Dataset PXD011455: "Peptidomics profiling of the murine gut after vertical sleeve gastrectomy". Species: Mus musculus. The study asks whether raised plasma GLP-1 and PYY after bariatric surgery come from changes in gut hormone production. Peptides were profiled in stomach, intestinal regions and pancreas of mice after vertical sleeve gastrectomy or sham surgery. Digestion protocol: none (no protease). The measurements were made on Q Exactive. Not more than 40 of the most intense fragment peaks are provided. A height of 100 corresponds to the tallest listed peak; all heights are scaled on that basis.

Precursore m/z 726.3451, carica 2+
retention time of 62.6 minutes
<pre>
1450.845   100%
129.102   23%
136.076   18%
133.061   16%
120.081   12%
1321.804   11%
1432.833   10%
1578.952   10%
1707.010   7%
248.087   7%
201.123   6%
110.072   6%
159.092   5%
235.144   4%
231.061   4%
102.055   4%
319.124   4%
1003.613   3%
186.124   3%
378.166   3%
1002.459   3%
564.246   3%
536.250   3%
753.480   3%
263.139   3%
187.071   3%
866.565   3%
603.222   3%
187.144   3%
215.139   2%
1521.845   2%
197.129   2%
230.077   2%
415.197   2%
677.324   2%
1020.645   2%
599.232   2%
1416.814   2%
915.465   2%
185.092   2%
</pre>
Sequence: YVDWIQNTIADN (confidence 99%)
Formula: C65H94N16O22 | Intensity explained: 26% | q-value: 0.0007 | Neutral mass: 1450.676 Da | Order taken from the database: Y1-V2, Q6-I9
Annotation:
<pre>
1450.845   100% = none
129.102   23% = none
136.076   18% = Imm-Y
133.061   16% = y1
120.081   12% = none
1321.804   11% = none
1432.833   10% = none
1578.952   10% = none
1707.010   7% = none
248.087   7% = y2
201.123   6% = none
110.072   6% = none
159.092   5% = Imm-W
235.144   4% = a2
231.061   4% = y2-NH3
102.055   4% = none
319.124   4% = y3
1003.613   3% = none
186.124   3% = none
378.166   3% = b3
1002.459   3% = b8-H2O
564.246   3% = b4
536.250   3% = a4
753.480   3% = none
263.139   3% = b2
187.071   3% = none
866.565   3% = none
603.222   3% = none
187.144   3% = none
215.139   2% = none
1521.845   2% = none
197.129   2% = none
230.077   2% = y2-H2O
415.197   2% = internal-DWI
677.324   2% = b5
1020.645   2% = none
599.232   2% = none
1416.814   2% = none
915.465   2% = none
185.092   2% = none
</pre>